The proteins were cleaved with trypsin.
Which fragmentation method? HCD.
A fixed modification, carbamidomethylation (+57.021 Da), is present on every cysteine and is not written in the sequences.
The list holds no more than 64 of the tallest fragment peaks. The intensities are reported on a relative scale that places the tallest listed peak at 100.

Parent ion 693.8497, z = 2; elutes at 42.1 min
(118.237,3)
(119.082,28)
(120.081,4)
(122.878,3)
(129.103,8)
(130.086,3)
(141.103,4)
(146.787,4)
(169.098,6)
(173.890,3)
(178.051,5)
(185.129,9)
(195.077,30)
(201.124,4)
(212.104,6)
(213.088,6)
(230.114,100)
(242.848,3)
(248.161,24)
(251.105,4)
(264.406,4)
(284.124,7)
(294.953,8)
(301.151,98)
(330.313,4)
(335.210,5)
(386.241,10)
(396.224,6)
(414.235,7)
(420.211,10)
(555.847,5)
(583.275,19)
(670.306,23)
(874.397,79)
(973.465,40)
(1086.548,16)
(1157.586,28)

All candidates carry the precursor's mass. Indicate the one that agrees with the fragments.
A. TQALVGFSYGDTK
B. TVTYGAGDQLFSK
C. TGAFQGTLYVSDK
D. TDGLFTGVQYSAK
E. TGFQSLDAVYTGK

Selected: A, TQALVGFSYGDTK. Matches among the b and y ions: 11 for A, 1 for B, 2 for C, 0 for D and 0 for E.

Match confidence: 99%
Peak labels: {"y(2)": 248.161, "y(4)": 420.211, "y(5)": 583.275, "y(6)": 670.306, "y(8)": 874.397, "y(9)": 973.465, "y(10)": 1086.548, "y(11)": 1157.586, "b(2)": 230.114, "b(3)": 301.151, "b(4)": 414.235, "y(1)-H2O": 129.103, "y(1)-NH3": 130.086, "b(2)-H2O": 212.104, "b(2)-NH3": 213.088, "b(3)-NH3": 284.124, "b(4)-H2O": 396.224, "a(4)": 386.241, "int(AL)": 185.129, "int(SY)": 251.105, "immonium F": 120.081}